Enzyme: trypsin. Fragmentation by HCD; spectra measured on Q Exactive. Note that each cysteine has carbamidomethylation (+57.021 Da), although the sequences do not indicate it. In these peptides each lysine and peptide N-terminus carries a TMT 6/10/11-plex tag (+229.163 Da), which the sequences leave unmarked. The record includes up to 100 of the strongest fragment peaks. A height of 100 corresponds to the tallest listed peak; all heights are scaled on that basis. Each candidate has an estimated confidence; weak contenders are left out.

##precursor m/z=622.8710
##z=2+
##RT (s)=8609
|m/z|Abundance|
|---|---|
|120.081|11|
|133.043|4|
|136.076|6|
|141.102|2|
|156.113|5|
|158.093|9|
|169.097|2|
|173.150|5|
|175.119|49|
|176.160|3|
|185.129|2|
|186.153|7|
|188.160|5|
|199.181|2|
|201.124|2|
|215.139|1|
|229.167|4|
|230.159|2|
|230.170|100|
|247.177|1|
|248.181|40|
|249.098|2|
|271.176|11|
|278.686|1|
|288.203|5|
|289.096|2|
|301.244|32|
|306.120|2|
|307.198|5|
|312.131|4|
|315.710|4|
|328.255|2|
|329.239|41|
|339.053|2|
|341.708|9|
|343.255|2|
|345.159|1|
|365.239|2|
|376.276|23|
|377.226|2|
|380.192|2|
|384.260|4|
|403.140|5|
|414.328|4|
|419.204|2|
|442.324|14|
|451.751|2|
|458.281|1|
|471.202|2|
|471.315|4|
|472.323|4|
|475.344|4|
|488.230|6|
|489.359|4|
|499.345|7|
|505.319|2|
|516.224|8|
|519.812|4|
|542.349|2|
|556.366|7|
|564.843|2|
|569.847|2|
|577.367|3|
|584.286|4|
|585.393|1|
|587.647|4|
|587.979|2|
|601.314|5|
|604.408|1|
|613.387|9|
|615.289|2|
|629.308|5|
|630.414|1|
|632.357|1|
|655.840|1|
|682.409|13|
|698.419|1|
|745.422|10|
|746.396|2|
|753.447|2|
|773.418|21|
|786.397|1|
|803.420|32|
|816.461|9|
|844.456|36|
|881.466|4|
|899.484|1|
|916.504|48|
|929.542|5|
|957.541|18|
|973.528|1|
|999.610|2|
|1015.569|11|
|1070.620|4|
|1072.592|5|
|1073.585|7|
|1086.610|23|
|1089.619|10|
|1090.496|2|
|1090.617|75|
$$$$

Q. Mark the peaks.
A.
mz,ion
175.119,y1
288.203,y2
472.323,y4
632.357,y5
746.396,y7
803.420,y8
916.504,y9
329.239,b1
442.324,b2
499.345,b3
556.366,b4
613.387,b5
773.418,b6
844.456,b7
957.541,b8
1070.620,b9
158.093,y1-NH3
271.176,y2-NH3
384.260,y3-NH3
786.397,y8-NH3
899.484,y9-NH3
301.244,a1
414.328,a2
585.393,a5
745.422,a6
816.461,a7
929.542,a8
185.129,int(AL)
289.096,int(GCA)
345.159,int(CAL)
133.043,imm C(cam)
230.170,cleaved tag

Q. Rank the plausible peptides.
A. VLGGGCALLR - high

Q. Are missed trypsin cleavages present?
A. Count: 0.